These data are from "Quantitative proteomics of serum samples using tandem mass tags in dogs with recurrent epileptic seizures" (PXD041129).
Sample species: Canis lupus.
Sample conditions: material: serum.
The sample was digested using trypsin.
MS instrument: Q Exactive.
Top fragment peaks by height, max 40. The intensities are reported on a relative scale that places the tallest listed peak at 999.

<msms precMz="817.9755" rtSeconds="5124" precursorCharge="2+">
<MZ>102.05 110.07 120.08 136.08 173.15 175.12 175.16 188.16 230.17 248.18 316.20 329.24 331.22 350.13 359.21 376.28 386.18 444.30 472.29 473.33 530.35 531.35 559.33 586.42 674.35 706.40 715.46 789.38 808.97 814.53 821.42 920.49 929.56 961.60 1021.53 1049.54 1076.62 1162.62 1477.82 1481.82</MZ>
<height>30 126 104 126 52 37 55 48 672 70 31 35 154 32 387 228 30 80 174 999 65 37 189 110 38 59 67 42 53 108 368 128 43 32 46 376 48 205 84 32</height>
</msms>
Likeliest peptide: [TMT6plex]-EISFDVEIPK[TMT6plex]
Confidence: very high
Calculated monoisotopic mass: 1633.9333 Da
Precursor mass error: +1.9 ppm
Matched intensity: 82%
Source protein: Inter-alpha-trypsin inhibitor heavy chain H1 (ITIH1, A0A8I3Q1V1)
Residues: 83-92
Precursor neutral mass: 1633.936 Da
Order taken from the database: none
Labelled peaks: 102.05 [immonium E], 120.08 [immonium F], 230.17 [whole tag], 331.22 [a(1)], 350.13 [SFD internal], 359.21 [b(1)], 376.28 [y(1)], 444.30 [a(2)], 472.29 [b(2)], 473.33 [y(2)], 559.33 [b(3)], 586.42 [y(3)], 706.40 [b(4)], 715.46 [y(4)], 808.97 [precursor-H2O²⁺], 814.53 [y(5)], 821.42 [b(5)], 920.49 [b(6)], 929.56 [y(6)], 1049.54 [b(7)], 1076.62 [y(7)], 1162.62 [b(8)]